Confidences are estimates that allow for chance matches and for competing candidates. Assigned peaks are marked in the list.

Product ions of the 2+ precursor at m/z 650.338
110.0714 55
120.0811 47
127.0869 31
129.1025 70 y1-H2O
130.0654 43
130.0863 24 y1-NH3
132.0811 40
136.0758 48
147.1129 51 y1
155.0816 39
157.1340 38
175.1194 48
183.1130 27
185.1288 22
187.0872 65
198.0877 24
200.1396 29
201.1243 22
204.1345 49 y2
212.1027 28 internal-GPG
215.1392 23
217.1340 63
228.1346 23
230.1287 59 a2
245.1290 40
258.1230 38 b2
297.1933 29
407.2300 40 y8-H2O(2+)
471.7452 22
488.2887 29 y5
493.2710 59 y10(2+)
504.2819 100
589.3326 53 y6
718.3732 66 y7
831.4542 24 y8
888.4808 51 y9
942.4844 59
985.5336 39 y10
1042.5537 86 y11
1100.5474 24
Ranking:
  AWGPGLETGQVGK: 0.99
Chemical formula: C58H90N16O18
Bonds covered: 9 of 12
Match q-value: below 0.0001
From protein: Filamin-C (FLNC, Q14315)
Species: Homo sapiens
Stretches of unproven order: A1-W2, G9-V11

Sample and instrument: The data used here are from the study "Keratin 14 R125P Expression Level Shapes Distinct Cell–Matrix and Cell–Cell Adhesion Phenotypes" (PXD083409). The sample comes from Homo sapiens. Recorded for this sample: material: integrin adhesion complexes from keratinocytes; time: 72 h culture; extract: DTBP-crosslinked integrin adhesion complex isolation, in-gel trypsin digestion. The protease used was trypsin. Data acquired on Q Exactive HF.